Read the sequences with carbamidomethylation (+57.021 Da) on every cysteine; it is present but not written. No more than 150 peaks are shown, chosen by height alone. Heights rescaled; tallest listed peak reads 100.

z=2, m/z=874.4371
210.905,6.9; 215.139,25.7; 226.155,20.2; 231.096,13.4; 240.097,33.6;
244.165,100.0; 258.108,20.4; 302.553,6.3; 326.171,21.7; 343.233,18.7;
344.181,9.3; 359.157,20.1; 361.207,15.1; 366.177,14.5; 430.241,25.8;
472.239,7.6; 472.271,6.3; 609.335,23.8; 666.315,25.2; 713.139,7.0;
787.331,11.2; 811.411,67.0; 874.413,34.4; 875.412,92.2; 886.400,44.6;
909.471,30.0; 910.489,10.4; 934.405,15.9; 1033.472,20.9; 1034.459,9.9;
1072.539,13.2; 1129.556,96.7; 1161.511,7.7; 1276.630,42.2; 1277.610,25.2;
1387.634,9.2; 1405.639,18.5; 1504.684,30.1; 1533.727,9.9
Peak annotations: 244.17 -> y2, 343.23 -> y3, 472.27 -> y4, 609.34 -> y5, 909.47 -> y8, 1072.54 -> y9, 1129.56 -> y10, 1276.63 -> y11, 1533.73 -> y13, 215.14 -> b2, 344.18 -> b3, 472.24 -> b4, 1405.64 -> b12, 1504.68 -> b13, 226.16 -> y2-18, 326.17 -> b3-18, 1387.63 -> b12-18, 231.10 -> int(TE), 240.10 -> int(EQ-18), 258.11 -> int(EQ), 359.16 -> int(TEQ), 366.18 -> int(VHE)
First choice: LTEQFGYSNVHEVPK 99%
Modifications: none
Chemical formula: C79H118N20O25
Precursor error: +1.1 ppm
Share of listed intensity explained: 58%
Cleavages seen: 10 of 14

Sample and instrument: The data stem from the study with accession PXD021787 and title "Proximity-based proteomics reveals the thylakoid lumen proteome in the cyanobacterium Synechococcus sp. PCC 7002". Organisms in this study: Synechococcus sp. and Picosynechococcus sp. PCC 7002. Sample details: strain: PCC 7002; material: cells; medium: A+ medium, 37 °C, continuous light; treatment: biotin-phenol 2.5 mM 30 min then H2O2 10 mM 1 min (APEX2 labelling); extract: streptavidin enrichment of biotinylated proteins, on-bead trypsin digest. The protein sample was treated with trypsin for digestion. Instrument used: Q Exactive HF-X. Fragment m/z values are singly charged equivalents where a charge could be assigned, and as recorded otherwise.